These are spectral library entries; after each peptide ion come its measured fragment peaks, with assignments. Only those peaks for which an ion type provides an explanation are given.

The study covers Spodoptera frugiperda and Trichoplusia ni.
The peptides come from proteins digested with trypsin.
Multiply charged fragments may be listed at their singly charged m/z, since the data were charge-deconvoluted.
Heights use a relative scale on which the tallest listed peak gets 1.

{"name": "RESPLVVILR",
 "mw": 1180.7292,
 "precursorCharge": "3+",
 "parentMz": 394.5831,
 "ions": [[175.119, 0.325, "y1"], [185.092, 0.064, "internal SP"], [271.177, 0.088, "y2-NH3"], [288.203, 0.245, "y2"], [373.184, 0.703, "b3"], [401.288, 0.586, "y3"], [500.357, 0.954, "y4"], [555.326, 0.811, "a5"], [583.320, 1.000, "b5"], [599.425, 0.331, "y5"], [654.392, 0.287, "a6"], [682.389, 0.275, "b6"]]}
Probability: 0.99

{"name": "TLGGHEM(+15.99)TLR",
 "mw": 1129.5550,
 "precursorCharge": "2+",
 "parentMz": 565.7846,
 "ions": [[175.119, 0.072, "y1"], [187.144, 0.575, "a2"], [215.139, 0.114, "b2"], [252.109, 0.026, "internal GGH"], [288.204, 0.013, "y2"], [381.153, 0.014, "internal GGHE"], [389.252, 0.029, "y3"], [398.211, 0.027, "y7-CH4SO++"], [430.208, 0.064, "y7++"], [438.246, 0.026, "a5"], [466.241, 0.029, "b5"], [472.289, 0.055, "y4-CH4SO"], [536.284, 0.061, "y4"], [595.285, 0.022, "b6"], [601.332, 0.085, "y5-CH4SO"], [665.331, 0.111, "y5"], [738.390, 0.130, "y6-CH4SO"], [742.314, 0.025, "b7"], [795.411, 0.048, "y7-CH4SO"], [802.387, 0.217, "y6"], [852.434, 0.808, "y8-CH4SO"], [859.413, 0.044, "y7"], [898.424, 0.039, "y8-H2O"], [916.430, 1.000, "y8"], [965.514, 0.124, "y9-CH4SO"], [1029.514, 0.204, "y9"], [1130.564, 0.692, "p"]]}
Probability: 0.99

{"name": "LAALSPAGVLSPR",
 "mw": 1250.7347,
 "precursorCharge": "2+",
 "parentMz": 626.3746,
 "ions": [[157.134, 0.081, "a2"], [169.098, 0.011, "internal PA"], [185.129, 0.204, "b2"], [201.124, 0.025, "internal LS"], [256.166, 0.260, "b3"], [272.169, 0.104, "y2"], [298.177, 0.025, "internal LSP"], [325.188, 0.081, "internal PAGV"], [341.255, 0.049, "a4"], [343.198, 0.079, "internal AALS"], [359.204, 0.035, "y3"], [369.250, 0.017, "b4"], [428.288, 0.015, "a5"], [438.275, 0.021, "b5-H2O"], [456.282, 0.026, "b5"], [472.289, 0.043, "y4"], [525.309, 0.018, "y11-H2O++"], [571.356, 0.012, "y5"], [628.380, 0.083, "y6"], [699.416, 0.064, "y7"], [796.469, 1.000, "y8"], [865.491, 0.032, "y9-H2O"], [883.501, 0.646, "y9"], [996.585, 0.161, "y10"], [1067.624, 0.154, "y11"], [1138.663, 0.033, "y12"]]}
Probability: 0.99

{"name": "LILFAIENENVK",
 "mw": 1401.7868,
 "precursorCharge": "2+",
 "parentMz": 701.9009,
 "ions": [[120.081, 0.282, "immonium F"], [129.102, 0.117, "y1-H2O"], [130.087, 0.086, "y1-NH3"], [147.113, 0.165, "y1"], [185.130, 0.071, "internal AI"], [199.181, 0.773, "a2"], [227.176, 0.759, "b2"], [233.165, 0.107, "internal LF-CO"], [261.160, 0.267, "internal LF"], [332.200, 0.154, "internal LFA"], [340.260, 0.263, "b3"], [603.310, 0.126, "y5"], [732.354, 0.293, "y6"], [916.480, 0.612, "y8"], [1063.546, 1.000, "y9"], [1176.630, 0.659, "y10"]]}
Probability: 0.99

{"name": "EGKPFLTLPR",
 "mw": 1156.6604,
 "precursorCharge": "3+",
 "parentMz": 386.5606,
 "ions": [[120.081, 0.135, "immonium F"], [136.590, 0.021, "y2++"], [158.092, 0.030, "y1-NH3"], [175.119, 0.241, "y1"], [186.125, 0.025, "internal GK"], [187.144, 0.129, "internal LT-CO"], [215.139, 0.034, "internal LT"], [217.134, 0.091, "internal PF-CO"], [245.129, 0.114, "internal PF"], [254.162, 0.037, "y2-H2O"], [255.145, 0.304, "y2-NH3"], [272.172, 0.709, "y2"], [297.156, 0.059, "b3-H2O"], [358.215, 0.050, "internal PFL"], [365.217, 0.097, "y6-NH3++"], [368.231, 0.027, "y3-NH3"], [373.225, 0.026, "internal KPF"], [394.208, 0.124, "b4-H2O"], [468.295, 0.033, "y4-H2O"], [486.304, 1.000, "y4"], [541.277, 0.584, "b5-H2O"], [559.290, 0.060, "b5"], [581.381, 0.043, "y5-H2O"], [599.388, 0.109, "y5"], [654.362, 0.123, "b6-H2O"], [728.446, 0.017, "y6-H2O"], [746.457, 0.029, "y6"], [755.408, 0.028, "b7-H2O"], [843.509, 0.051, "y7"]]}
Probability: 0.99

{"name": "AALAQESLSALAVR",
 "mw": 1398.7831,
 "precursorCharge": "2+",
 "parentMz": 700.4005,
 "ions": [[143.082, 0.073, "b2"], [157.132, 0.039, "internal AL-CO"], [175.119, 0.089, "y1"], [185.129, 0.074, "internal AL"], [200.103, 0.094, "internal AQ"], [256.165, 0.463, "b3"], [258.107, 0.050, "internal QE"], [274.187, 0.049, "y2"], [299.207, 0.046, "a4"], [313.186, 0.044, "internal LAQ"], [327.202, 0.138, "b4"], [329.145, 0.019, "internal AQE"], [345.225, 0.121, "y3"], [455.262, 0.013, "b5"], [458.309, 0.079, "y4"], [529.346, 0.141, "y5"], [584.301, 0.015, "b6"], [616.378, 0.405, "y6"], [729.466, 0.268, "y7"], [816.495, 0.829, "y8"], [927.527, 0.055, "y9-H2O"], [928.518, 0.023, "y9-NH3"], [945.537, 1.000, "y9"], [1056.568, 0.245, "y10-NH3"], [1073.597, 0.866, "y10"], [1126.614, 0.015, "b12"], [1127.596, 0.073, "y11-NH3"], [1144.633, 0.688, "y11"], [1257.726, 0.068, "y12"]]}
Probability: 0.99